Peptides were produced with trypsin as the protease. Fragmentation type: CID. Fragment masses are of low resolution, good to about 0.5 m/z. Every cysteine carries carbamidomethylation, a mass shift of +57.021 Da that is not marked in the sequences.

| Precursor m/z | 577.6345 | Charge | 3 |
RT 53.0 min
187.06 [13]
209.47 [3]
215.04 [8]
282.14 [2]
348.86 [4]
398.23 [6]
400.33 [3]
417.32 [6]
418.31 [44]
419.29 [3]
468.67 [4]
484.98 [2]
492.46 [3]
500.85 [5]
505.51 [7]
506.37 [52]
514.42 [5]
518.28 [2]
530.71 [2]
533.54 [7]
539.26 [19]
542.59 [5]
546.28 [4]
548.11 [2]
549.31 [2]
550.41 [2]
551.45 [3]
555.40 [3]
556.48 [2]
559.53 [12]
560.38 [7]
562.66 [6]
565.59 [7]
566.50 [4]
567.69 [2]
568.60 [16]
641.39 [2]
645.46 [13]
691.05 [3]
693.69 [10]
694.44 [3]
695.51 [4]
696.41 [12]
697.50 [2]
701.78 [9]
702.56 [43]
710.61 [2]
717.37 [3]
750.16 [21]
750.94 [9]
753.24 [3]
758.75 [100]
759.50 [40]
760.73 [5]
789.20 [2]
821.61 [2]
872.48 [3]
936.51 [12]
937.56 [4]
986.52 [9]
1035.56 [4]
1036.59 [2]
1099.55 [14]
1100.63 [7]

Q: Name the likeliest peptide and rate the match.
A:
1. DVLNNDK[Label:13C(6)15N(2)]EVYDPR[Label:13C(6)15N(4)]K[Label:13C(6)15N(2)] | 0.99

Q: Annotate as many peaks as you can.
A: 187.06 [a2]; 215.04 [b2]; 398.23 [y6++]; 400.33 [y3-H2O]; 418.31 [y3]; 419.29 [y3 isotope]; 506.37 [y12+++]; 518.28 [b9++]; 539.26 [b5-NH3]; 645.46 [y10++]; 693.69 [y11-H2O++ or y11-NH3++]; 696.41 [y5]; 697.50 [y5 isotope]; 702.56 [y11++]; 750.16 [y12-H2O++]; 758.75 [y12++]; 936.51 [b8]; 937.56 [b8 isotope]; 1035.56 [b9]; 1036.59 [b9 isotope]

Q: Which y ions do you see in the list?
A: y3, y5, y6, y10, y11 and y12.

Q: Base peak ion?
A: m/z 758.75 is due to y12++, that is, the last 12 residues (LNNDKEVYDPRK), charge 2+.